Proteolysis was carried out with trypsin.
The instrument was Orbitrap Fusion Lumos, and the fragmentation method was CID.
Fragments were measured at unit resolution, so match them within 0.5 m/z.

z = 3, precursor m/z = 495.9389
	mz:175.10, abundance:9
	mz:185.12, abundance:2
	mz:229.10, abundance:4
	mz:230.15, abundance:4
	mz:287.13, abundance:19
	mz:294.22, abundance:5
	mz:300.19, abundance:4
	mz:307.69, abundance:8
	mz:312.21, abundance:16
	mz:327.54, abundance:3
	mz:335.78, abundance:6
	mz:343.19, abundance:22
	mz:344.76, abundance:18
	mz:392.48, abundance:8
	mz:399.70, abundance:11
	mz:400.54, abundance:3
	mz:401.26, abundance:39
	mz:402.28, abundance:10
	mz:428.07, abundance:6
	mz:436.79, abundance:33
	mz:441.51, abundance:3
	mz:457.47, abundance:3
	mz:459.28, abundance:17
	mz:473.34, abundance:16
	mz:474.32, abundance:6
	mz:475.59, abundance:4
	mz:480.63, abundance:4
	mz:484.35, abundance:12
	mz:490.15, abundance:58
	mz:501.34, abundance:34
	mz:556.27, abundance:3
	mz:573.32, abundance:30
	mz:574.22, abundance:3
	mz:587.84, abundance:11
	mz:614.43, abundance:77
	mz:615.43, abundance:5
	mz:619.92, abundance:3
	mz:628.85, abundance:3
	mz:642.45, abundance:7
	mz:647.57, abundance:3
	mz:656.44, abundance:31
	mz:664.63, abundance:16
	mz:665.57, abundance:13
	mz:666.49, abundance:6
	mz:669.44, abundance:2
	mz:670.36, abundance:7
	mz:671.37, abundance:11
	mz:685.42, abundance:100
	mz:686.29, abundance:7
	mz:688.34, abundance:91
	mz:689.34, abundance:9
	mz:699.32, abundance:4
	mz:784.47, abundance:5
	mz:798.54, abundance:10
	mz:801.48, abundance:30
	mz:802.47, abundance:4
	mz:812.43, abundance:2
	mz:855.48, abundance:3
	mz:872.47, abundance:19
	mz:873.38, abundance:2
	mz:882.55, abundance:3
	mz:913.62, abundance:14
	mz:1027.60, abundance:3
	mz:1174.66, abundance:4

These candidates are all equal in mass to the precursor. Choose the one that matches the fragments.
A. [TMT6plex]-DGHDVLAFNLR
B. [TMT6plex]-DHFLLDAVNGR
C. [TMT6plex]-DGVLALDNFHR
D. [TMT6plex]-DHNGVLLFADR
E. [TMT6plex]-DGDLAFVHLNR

C, sequence [TMT6plex]-DGVLALDNFHR. Ion matches (b and y): 7 for A, 6 for B, 21 for C, 5 for D and 4 for E.

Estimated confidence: high, 99%
Matched peaks:
mz,ion
175.10,y1
287.13,y4 2+
294.22,y2-H2O
312.21,y2
335.78,y5-H2O 2+
343.19,b5 2+
344.76,y5 2+
399.70,b6 2+
401.26,y6 2+
436.79,y7 2+
457.47,b7 2+
459.28,y3
473.34,a3
490.15,precursor-H2O 3+
501.34,b3
556.27,y4-NH3
573.32,y4
574.22,y4 iso1
587.84,b9 2+
614.43,b4
615.43,b4 iso1
656.44,b10 2+
670.36,y5-H2O
671.37,y5-NH3
685.42,b5
686.29,b5 iso1
688.34,y5
689.34,y5 iso1
798.54,b6
801.48,y6
802.47,y6 iso1
855.48,y7-NH3
872.47,y7
873.38,y7 iso1
913.62,b7
1027.60,b8
1174.66,b9